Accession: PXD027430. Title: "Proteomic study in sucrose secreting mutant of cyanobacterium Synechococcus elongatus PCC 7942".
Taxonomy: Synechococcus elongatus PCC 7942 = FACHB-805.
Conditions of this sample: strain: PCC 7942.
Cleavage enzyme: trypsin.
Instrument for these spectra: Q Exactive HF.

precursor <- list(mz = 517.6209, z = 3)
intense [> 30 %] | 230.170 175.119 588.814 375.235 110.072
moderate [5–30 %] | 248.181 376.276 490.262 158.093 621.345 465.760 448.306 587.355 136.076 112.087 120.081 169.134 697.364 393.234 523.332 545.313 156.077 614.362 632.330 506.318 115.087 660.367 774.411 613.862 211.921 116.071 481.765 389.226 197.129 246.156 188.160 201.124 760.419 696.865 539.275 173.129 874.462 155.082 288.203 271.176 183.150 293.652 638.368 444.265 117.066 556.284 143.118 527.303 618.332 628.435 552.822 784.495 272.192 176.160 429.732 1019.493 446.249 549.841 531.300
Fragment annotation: 112.09 is imm(R-NH3) | 136.08 is imm(Y) | 158.09 is y1-NH3+ | 173.13 is internal-SL-CO | 175.12 is y1+ | 201.12 is internal-SL | 230.17 is tag ion | 271.18 is y2-NH3+ | 288.20 is y2+ | 375.24 is y3+ | 389.23 is b4++ | 393.23 is b1+ | 446.25 is b5++ | 465.76 is y8++ | 481.77 is b6++ | 490.26 is y4+ | 506.32 is b2+ | 531.30 is b7++ | 588.81 is b8++ | 621.35 is b3+ | 632.33 is b9++ | 660.37 is y6+ | 760.42 is b4-NH3+ | 774.41 is y7+ | 874.46 is b5-NH3+
Interpretation: [+229.1629]-YLDRNAVDSLR (prob. 0.99)
PTMs: a TMT 6/10/11-plex tag on the N-terminus
Chemical formula: C64[13C]4H112N19[15N]O21
Precursor mass error: -0.4 ppm
Protein: Allophycocyanin, beta subunit (apcF, O50209)
Measured neutral mass: 1549.841 Da